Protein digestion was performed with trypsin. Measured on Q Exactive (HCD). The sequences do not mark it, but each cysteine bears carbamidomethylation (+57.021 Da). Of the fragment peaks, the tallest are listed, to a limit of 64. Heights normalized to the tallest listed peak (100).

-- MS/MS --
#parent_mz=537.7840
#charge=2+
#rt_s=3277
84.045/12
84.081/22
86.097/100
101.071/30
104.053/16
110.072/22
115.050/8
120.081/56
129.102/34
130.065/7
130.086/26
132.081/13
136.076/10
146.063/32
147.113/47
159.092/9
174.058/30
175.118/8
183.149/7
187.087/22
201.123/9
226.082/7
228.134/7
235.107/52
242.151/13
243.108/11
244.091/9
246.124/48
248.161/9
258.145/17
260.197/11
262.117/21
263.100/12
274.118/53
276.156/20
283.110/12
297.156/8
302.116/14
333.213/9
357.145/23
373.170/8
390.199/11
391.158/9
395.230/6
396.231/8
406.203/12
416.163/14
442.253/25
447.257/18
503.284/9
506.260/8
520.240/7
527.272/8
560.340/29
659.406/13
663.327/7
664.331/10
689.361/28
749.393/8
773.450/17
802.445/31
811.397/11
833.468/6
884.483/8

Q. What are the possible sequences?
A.
* [Acetyl]-MQNVINSVK (prob. 99%)

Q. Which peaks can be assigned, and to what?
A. 147.113: y1, 333.213: y3, 447.257: y4, 560.340: y5, 659.406: y6, 773.450: y7, 174.058: b1, 302.116: b2, 416.163: b3, 129.102: y1-H2O, 130.086: y1-NH3, 884.483: y8-NH3, 442.253: y8-H2O++, 146.063: a1, 274.118: a2, 84.045: imm(Q-NH3), 84.081: imm(K-NH3), 86.097: imm(L/I), 101.071: imm(Q), 104.053: imm(M)

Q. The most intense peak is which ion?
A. Assignment for m/z 86.097: imm(L/I), i.e. the immonium ion of leucine or isoleucine.

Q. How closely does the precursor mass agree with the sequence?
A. The error is -0.4 ppm relative to the theoretical m/z of 537.7842.

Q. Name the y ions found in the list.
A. y1, y3, y4, y5, y6 and y7.

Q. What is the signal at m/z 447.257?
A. The ion observed at m/z 447.257 is y4. It represents the last 4 residues (NSVK), charge 1+.